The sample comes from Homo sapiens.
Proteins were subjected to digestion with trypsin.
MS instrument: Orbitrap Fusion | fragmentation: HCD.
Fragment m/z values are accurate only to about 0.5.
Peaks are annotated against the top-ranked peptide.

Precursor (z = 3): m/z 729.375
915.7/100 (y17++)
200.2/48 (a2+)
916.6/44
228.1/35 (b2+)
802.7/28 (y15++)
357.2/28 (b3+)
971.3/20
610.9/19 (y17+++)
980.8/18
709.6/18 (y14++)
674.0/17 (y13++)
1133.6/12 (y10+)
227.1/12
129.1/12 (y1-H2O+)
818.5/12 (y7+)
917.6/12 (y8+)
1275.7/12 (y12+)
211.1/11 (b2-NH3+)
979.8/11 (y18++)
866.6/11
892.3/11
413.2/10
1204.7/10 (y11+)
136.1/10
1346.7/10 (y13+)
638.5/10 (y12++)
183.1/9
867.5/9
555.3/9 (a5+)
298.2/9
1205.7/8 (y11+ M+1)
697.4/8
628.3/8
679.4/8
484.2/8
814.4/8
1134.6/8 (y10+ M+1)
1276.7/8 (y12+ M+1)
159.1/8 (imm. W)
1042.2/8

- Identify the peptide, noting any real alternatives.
    NLEPEWAAAASEVKEQTKGK (near certain, 99%)